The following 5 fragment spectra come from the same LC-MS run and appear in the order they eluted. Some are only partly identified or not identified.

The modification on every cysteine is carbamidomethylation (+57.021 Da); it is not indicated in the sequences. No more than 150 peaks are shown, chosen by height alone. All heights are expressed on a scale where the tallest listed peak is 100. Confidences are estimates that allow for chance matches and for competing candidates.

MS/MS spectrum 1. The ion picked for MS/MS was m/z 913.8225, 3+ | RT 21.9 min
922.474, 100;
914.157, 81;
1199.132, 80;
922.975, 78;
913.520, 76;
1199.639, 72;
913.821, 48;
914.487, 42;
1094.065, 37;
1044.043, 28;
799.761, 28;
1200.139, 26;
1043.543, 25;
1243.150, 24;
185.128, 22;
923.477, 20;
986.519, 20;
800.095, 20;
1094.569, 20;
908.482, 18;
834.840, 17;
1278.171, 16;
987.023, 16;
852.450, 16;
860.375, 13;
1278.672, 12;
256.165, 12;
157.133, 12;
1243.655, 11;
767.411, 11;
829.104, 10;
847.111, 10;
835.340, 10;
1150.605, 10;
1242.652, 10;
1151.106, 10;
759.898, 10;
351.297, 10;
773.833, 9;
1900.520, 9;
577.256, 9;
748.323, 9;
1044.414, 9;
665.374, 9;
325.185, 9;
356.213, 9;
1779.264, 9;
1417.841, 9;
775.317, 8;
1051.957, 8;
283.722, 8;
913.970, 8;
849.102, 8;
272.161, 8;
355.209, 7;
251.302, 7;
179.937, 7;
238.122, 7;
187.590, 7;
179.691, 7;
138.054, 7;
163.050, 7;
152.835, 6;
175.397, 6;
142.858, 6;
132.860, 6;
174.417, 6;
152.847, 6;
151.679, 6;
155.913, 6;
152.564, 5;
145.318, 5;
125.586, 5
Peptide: LAASPLTNKPQTPSRPASEQPPAQPR (highly likely)
Interpreted peaks:
mz,ion
922.474,y8+
914.157,precursor+++ isotope
1199.132,y22++
1199.639,y22++ isotope
913.821,precursor+++
914.487,precursor+++ 2nd isotope
1094.065,y20++
1044.043,y19++ isotope
1200.139,y22++ 2nd isotope
1043.543,y19++
1243.150,y23++ isotope
185.128,b2+
923.477,y8+ isotope
986.519,y18++
1094.569,y20++ isotope
1278.171,y24++
987.023,y18++ isotope
852.450,y24+++
1278.672,y24++ isotope
256.165,b3+
157.133,a2+
1243.655,y23++ 2nd isotope
1150.605,y21++
1242.652,y23++
1151.106,y21++ isotope
665.374,y6+
325.185,b4-H2O+

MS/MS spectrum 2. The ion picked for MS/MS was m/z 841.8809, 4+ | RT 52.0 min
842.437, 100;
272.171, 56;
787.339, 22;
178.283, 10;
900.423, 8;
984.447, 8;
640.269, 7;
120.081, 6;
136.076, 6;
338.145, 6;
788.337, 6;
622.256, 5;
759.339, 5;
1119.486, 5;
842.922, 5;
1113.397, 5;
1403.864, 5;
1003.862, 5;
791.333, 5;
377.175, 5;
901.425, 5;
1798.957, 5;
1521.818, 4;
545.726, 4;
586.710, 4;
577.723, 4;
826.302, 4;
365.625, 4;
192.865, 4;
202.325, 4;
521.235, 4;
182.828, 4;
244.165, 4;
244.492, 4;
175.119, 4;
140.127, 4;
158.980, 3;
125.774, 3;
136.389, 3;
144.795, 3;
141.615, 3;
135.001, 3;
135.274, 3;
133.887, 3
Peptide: AHEGSTGFIPAGMDGNAEVIGAYAWAHEM(ox)SSGK (about even)
Interpreted peaks:
mz,ion
787.339,b8+
900.423,b9+
984.447,y9-CH4SO+
640.269,b7+
120.081,imm(F)
136.076,imm(Y)
338.145,b3+
788.337,b8+ isotope
622.256,b7-H2O+
759.339,a8+
1119.486,y10+
791.333,y7+
901.425,b9+ isotope

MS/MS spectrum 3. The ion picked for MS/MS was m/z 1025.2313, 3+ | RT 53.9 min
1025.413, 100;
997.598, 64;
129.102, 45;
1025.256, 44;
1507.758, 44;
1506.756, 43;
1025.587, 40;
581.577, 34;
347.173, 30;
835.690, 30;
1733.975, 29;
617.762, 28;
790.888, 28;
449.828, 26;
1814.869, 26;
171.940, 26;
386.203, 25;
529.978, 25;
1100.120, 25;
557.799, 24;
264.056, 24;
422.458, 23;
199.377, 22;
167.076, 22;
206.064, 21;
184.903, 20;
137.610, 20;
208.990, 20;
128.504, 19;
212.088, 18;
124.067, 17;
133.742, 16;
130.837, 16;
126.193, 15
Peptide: KM(ox)APALLTGNTIVIKPSEFTPNNAIAFAK (about even)
Interpreted peaks:
mz,ion
129.102,y1-H2O+
1507.758,y14+ isotope
1506.756,y14+
347.173,b3+
1733.975,b17-H2O+
557.799,b11++

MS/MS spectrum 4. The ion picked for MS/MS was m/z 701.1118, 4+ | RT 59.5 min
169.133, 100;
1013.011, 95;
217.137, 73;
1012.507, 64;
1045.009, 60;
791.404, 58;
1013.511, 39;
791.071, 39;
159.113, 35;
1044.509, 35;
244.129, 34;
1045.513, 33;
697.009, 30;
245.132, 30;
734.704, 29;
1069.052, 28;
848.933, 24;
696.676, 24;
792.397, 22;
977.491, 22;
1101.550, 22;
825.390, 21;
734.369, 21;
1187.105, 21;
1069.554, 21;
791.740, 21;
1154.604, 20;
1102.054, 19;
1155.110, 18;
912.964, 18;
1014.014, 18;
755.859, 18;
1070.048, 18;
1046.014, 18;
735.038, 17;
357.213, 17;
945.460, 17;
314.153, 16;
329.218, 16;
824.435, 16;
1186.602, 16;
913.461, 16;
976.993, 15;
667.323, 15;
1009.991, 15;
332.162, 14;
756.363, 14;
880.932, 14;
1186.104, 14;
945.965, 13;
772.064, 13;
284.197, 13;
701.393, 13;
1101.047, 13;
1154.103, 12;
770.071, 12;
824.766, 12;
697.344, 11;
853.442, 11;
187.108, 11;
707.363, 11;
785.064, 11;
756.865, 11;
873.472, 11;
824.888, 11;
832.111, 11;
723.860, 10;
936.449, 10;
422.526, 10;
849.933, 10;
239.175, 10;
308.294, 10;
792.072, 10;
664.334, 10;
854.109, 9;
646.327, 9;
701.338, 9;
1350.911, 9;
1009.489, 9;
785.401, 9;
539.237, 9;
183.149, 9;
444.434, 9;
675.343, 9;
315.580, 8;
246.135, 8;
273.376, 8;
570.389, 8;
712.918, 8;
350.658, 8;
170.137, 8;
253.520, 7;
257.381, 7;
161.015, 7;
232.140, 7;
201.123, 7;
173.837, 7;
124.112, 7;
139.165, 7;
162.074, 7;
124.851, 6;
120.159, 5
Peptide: LMSVGLIAQQLHWVDREPFTGTM(ox)R (highly likely)
Interpreted peaks:
mz,ion
1013.011,y17-CH4SO++ isotope
217.137,a2+
1012.507,y17-CH4SO++
1045.009,y17++ isotope
791.404,y20+++ isotope
1013.511,y17-CH4SO++ 2nd isotope
791.071,y20+++
1044.509,y17++
244.129,SVG internal
1045.513,y17++ 2nd isotope
697.009,y17+++ isotope
734.704,y18+++ isotope
1069.052,y18-CH4SO++
848.933,y14-CH4SO++
696.676,y17+++
1101.550,y18++ isotope
825.390,y7+
734.369,y18+++
1187.105,y20++ 2nd isotope
1069.554,y18-CH4SO++ isotope
791.740,y20+++ 2nd isotope
1154.604,y20-CH4SO++ isotope
1102.054,y18++ 2nd isotope
1155.110,y20-CH4SO++ 2nd isotope
1014.014,y17-CH4SO++ 3rd isotope
755.859,y12++
1070.048,y18-CH4SO++ 2nd isotope
1046.014,y17++ 3rd isotope
735.038,y18+++ 2nd isotope
357.213,SVGL internal
314.153,b3-H2O+
1186.602,y20++ isotope
332.162,b3+
756.363,y12++ isotope
880.932,y14++
1186.104,y20++
772.064,y19+++
284.197,GLI internal
1101.047,y18++
1154.103,y20-CH4SO++
697.344,y17+++ 2nd isotope
756.865,y12++ 2nd isotope
723.860,y12-CH4SO++
936.449,y15-NH3++
792.072,y20+++ 3rd isotope

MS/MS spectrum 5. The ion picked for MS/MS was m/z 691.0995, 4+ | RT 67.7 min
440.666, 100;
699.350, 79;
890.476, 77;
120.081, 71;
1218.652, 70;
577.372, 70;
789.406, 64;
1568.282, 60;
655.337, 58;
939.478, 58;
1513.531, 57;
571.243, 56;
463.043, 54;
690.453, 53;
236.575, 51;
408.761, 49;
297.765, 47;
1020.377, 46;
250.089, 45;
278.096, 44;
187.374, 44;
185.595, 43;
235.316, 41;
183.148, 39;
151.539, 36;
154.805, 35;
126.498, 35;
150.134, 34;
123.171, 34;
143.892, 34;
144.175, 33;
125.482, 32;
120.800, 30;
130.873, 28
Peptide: M(ox)ITHISPLGSMDMLSQLEVDMLKR (about even); MITHISPLGSM(ox)DMLSQLEVDMLKR (less likely)
The fragments leave the site open.
Interpreted peaks, assuming the first:
mz,ion
699.350,b6+
890.476,y7+
1218.652,y10+
789.406,y13++

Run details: Derived from Escherichia coli. The study develops a neural network (xiRT) to predict chromatographic retention times of crosslinked peptides and uses them to rescore crosslink identifications. Data come from a DSS-crosslinked E. coli lysate separated by SEC, SCX, hSAX and reversed-phase chromatography, and from a crosslinked Fanconi anaemia monoubiquitin ligase complex separated by SCX and reversed phase. E. coli K-12 lysate SEC-fractionated, crosslinked with DSS, pooled, reduced/alkylated, LysC/trypsin digested, SCX and hSAX fractionated; nano-RP C18 50 cm LC, Q Exactive HF (or Fusion Lumos), top10 stepped-HCD, precursors z=3-6. Conditions of this sample: material: Fanconi anaemia monoubiquitin ligase complex; extract: SCX fractionation; fraction: SCX 17. The proteins were cleaved with trypsin.